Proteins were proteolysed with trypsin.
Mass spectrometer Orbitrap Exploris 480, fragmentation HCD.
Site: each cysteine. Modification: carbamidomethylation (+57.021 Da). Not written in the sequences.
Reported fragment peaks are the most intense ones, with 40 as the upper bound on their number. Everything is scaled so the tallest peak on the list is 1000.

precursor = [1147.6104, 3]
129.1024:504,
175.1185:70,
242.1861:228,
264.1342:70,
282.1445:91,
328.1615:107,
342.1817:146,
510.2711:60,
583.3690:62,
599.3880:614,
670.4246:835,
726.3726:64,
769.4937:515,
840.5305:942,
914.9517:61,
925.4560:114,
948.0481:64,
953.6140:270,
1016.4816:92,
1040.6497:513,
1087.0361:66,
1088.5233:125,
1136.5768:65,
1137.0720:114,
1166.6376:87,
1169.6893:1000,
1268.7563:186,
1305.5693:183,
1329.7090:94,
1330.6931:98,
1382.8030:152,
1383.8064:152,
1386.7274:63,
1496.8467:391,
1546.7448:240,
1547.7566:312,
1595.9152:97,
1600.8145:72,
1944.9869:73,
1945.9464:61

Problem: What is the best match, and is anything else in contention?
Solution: LKPPFPANMGLYGCPTTVNNVESIAVAPTILR, probability 0.99

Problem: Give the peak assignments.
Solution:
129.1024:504 ?,
175.1185:70 y1,
242.1861:228 b2,
264.1342:70 ?,
282.1445:91 ?,
328.1615:107 internal VNN,
342.1817:146 internal PPF,
510.2711:60 internal PPFPA,
583.3690:62 b5,
599.3880:614 y5,
670.4246:835 y6,
726.3726:64 ?,
769.4937:515 y7,
840.5305:942 y8,
914.9517:61 b17-NH3++,
925.4560:114 ?,
948.0481:64 ?,
953.6140:270 y9,
1016.4816:92 ?,
1040.6497:513 y10,
1087.0361:66 b20++,
1088.5233:125 ?,
1136.5768:65 b21++,
1137.0720:114 b21++ iso1,
1166.6376:87 b11,
1169.6893:1000 y11,
1268.7563:186 y12,
1305.5693:183 ?,
1329.7090:94 b12,
1330.6931:98 ?,
1382.8030:152 y13,
1383.8064:152 y13 iso1,
1386.7274:63 b13,
1496.8467:391 y14,
1546.7448:240 b14,
1547.7566:312 b14 iso1,
1595.9152:97 y15,
1600.8145:72 ?,
1944.9869:73 b18,
1945.9464:61 ?

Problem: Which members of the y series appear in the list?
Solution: y1, y5, y6, y7, y8, y9, y10, y11, y12, y13, y14 and y15.